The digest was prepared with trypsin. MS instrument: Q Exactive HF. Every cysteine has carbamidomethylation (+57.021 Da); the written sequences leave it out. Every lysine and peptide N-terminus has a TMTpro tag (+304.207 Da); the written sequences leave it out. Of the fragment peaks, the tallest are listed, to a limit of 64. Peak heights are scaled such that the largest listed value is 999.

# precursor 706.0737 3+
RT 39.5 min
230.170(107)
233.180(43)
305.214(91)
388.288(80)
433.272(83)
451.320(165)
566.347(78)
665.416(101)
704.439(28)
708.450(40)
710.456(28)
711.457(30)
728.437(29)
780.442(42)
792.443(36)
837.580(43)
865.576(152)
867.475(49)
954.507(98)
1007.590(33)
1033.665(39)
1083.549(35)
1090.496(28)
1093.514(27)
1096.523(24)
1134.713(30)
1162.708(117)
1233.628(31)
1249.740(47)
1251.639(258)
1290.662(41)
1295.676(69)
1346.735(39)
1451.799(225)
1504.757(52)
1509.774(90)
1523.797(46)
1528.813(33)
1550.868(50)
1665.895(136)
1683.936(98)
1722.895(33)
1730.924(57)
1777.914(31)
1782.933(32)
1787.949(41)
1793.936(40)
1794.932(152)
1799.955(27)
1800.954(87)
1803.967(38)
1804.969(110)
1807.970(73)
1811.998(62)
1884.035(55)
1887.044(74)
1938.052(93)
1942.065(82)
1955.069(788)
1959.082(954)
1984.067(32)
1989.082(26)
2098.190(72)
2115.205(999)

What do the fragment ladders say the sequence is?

The neutral mass of the precursor (m/z 706.0737, 3+) is 2115.199 Da.

The y series goes from the C-terminus, and its starting value is water plus a proton (19.018):
y1 451.320: +432.302 = K(+304.21)
y2 566.347: +115.027 = D
y3 665.416: +99.069 = V
y4 780.442: +115.026 = D
y5 867.475: +87.033 = S
y6 954.507: +87.032 = S
y7 1083.549: +129.042 = E
y9 1251.639: +168.090 = a gap that may be A + P (this step gives no order)
y10 1683.936: +432.297 = K(+304.21)
Delta (MH+ - last y): 432.27 = Q with the terminal +304.21

Start at 1.007 (a proton) and follow the b series from the N-terminus:
b1 433.272: +432.265 = Q with the terminal +304.21
b2 865.576: +432.304 = K(+304.21)
b4 1033.665: +168.089 = a gap that may be A + P (this step gives no order)
b5 1162.708: +129.043 = E
b6 1249.740: +87.032 = S
b8 1451.799: +202.059 = a gap that may be A + M, or D + S (this step gives no order)
b9 1550.868: +99.069 = V
b10 1665.895: +115.027 = D
Remaining mass between the last b ion and MH+ - H2O: 432.30 = K(+304.21)

From these steps alone: QK{168.089}ESSDVDK.

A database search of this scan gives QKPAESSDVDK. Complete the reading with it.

The gap of 168.089 is PA, calculated 168.090.
Whole peptide: calculated 2115.199 Da, measured 2115.199.

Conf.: 0.99
Marked peaks:
* 1251.639 = y(9)
* 1451.799 = b(8)
* 451.320 = y(1)
* 865.576 = b(2)
* 1665.895 = b(10)
* 1162.708 = b(5)
* 665.416 = y(3)
* 1683.936 = y(10)
* 954.507 = y(6)
* 305.214 = cleaved tag
* 433.272 = b(1)
* 566.347 = y(2)
* 1550.868 = b(9)
* 867.475 = y(5)
* 1249.740 = b(6)
* 837.580 = a(2)
* 780.442 = y(4)
* 1033.665 = b(4)
* 1083.549 = y(7)
* 1233.628 = y(9)-H2O
* 1134.713 = a(5)